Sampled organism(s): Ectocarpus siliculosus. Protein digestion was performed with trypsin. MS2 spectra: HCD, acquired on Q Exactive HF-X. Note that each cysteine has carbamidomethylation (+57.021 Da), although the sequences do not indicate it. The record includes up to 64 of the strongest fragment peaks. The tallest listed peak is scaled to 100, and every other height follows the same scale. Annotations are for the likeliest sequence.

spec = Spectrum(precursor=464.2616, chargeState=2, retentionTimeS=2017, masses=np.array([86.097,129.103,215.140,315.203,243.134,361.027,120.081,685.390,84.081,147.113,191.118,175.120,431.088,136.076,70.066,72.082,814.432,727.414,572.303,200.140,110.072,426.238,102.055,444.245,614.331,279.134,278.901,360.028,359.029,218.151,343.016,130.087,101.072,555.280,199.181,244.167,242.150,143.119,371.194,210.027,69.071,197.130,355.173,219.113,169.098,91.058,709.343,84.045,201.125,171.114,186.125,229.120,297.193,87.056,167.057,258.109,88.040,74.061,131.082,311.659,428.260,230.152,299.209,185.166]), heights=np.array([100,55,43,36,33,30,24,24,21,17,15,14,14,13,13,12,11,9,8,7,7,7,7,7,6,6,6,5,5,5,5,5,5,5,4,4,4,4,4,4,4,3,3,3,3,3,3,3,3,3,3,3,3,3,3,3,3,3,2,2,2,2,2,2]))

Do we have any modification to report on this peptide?
No modification to report.

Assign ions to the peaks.
86.097 → imm L/I
129.103 → y1-18
215.140 → a2
315.203 → y3
243.134 → b2
685.390 → y6
84.081 → imm K-17
147.113 → y1
70.066 → imm P
814.432 → y7
572.303 → y5
200.140 → y2-18
426.238 → y4-18
102.055 → imm E
444.245 → y4
218.151 → y2
130.087 → y1-17
101.072 → imm Q
555.280 → y5-17
242.150 → int. IQ
371.194 → int. EIQ
169.098 → int. PA
84.045 → imm E-18
201.125 → y2-17
297.193 → y3-18
258.109 → int. QE

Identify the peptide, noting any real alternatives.
IEIQEPAK
Assignment confidence: near certain
Runners-up: n/a

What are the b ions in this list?
b2.